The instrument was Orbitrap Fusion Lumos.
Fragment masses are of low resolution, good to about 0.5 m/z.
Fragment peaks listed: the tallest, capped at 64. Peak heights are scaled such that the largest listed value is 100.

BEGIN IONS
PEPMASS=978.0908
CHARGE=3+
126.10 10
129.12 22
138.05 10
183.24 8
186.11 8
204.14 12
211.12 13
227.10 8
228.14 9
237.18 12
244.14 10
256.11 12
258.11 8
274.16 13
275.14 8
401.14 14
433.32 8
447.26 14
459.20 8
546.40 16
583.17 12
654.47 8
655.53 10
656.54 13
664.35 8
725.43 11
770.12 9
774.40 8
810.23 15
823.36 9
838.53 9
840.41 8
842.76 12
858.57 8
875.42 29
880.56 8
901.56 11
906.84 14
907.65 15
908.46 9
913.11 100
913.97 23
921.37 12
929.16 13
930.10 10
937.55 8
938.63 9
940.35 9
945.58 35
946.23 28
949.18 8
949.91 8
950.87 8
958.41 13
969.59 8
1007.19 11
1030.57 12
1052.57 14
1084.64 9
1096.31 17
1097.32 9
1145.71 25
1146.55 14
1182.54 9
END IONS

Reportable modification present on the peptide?
Yep: phosphorylation on S20 and phosphorylation on S23.

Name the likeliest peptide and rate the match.
LPVHVYEVDEEVDKDEDAAS(+79.97)LGS(+79.97)QK (99%)

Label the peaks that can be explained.
y1-H2O 129.12; a2 183.24; b2 211.12; y2-NH3 258.11; y4-H3PO4 401.14; b4 447.26; b5 546.40; y8-H3PO4 823.36; b7 838.53; y8 921.37; b8 937.55; p-H3PO4^3 945.58; b16^2 949.18; b9 1052.57; y11-H3PO4 1182.54

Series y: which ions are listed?
y8.

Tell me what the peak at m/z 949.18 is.
m/z 949.18 is identified as b16^2, representing the first 16 residues (LPVHVYEVDEEVDKDE), charge 2+.